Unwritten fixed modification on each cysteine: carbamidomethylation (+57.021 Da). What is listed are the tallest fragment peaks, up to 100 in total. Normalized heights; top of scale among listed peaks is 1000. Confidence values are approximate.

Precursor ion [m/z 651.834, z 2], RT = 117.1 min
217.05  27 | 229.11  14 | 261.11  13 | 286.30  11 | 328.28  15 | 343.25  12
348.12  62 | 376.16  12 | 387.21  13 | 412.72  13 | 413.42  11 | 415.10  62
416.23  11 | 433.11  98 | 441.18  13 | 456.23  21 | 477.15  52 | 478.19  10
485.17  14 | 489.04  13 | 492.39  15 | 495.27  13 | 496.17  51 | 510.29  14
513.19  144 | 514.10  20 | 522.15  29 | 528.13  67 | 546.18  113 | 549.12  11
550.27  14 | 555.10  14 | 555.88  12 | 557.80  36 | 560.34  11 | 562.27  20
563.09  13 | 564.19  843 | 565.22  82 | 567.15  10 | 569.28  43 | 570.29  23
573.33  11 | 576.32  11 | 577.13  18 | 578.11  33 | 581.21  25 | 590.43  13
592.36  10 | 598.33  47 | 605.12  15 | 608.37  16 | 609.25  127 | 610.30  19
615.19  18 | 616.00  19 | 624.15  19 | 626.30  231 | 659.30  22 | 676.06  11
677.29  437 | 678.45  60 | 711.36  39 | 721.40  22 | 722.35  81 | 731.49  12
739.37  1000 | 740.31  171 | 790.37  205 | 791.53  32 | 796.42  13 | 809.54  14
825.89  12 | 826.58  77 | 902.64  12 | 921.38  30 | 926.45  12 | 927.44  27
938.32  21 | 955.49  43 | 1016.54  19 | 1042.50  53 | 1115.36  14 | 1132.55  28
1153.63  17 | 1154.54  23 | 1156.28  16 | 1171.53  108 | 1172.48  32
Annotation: y3 +SEI (348.12) | y4 +E (477.15) | y5 +S (564.19) | y6 +L (677.29) | y7 +L (790.37) | y8 +M (921.38) | y10 +PN (1132.55) | b5 (513.19) | b6 +L (626.30) | b7 +L (739.37) | b9 +SE (955.49) | b10 +S (1042.50) | b11 +E (1171.53) | y5-H2O (546.18) | y6-H2O (659.30) | b5-NH3 (496.17) | b6-NH3 (609.25) | b7-H2O (721.40) | b7-NH3 (722.35) | b9-NH3 (938.32) | b11-NH3 (1154.54) | a6 (598.33) | a7 (711.36) | a9 (927.44) | y4 isotope (478.19) | b5 isotope (514.10) | y5 isotope (565.22) | b6-NH3 isotope (610.30) | y6 isotope (678.45) | b7 isotope (740.31) | y7 isotope (791.53) | b11 isotope (1172.48)
Possible identities: {"GIPNMLLSESEI": "99%"}
Mods: none
Backbone bonds with an ion: 9 of 11
Source protein: Multifunctional methyltransferase subunit trm112 (trm112, Q09723)
Observed mass: 1301.653 Da

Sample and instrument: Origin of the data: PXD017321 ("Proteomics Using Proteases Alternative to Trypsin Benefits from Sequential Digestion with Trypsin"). Sample source (organism): Schizosaccharomyces pombe OY26. Sample conditions: strain: oy26; material: whole cell lysate; extract: in-gel digest with GluC. For digestion, Glu-C was used. Instrument used: LTQ Orbitrap Elite. Fragmentation used: CID. Low-resolution MS/MS; allow 0.5 m/z on fragment masses.